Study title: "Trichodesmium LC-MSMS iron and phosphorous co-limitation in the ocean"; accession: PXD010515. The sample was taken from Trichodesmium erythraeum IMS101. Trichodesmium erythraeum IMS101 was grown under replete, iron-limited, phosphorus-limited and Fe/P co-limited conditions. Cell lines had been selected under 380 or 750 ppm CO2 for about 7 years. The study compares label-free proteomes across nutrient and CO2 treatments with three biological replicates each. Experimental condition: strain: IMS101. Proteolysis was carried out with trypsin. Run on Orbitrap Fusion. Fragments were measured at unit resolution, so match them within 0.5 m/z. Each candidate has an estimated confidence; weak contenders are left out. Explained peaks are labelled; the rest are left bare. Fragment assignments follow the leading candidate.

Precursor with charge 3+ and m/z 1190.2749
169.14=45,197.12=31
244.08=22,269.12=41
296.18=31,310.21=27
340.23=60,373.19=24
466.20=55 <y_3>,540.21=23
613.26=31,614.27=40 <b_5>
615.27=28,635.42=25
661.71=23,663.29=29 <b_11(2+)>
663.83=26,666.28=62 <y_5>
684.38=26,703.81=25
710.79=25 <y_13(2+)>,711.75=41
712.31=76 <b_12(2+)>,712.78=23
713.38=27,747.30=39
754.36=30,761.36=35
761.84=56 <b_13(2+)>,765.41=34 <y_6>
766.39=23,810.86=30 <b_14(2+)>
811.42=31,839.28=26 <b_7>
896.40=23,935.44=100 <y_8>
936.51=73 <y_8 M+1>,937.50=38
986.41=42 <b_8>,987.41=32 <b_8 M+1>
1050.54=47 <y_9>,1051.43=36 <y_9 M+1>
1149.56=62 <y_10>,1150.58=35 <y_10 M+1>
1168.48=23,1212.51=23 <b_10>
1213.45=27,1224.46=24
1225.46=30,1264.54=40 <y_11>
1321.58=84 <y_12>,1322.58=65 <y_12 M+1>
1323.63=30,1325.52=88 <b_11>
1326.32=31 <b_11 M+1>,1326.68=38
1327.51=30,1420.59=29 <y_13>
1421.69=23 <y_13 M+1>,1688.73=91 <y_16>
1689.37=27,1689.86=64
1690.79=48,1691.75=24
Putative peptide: TPDYHPQFPELPVVLFPGNVGDVDGLVTVYQR
Estimated confidence: 99%
Explained intensity: 53%
Bond coverage: 18 of 31
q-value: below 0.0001
Measured neutral mass: 3567.803 Da
Order not shown by the fragments: T1-H5, P6-Q7, P9-E10, L15-F16, P17-N19, G25-L26, T28-V29, Y30-R32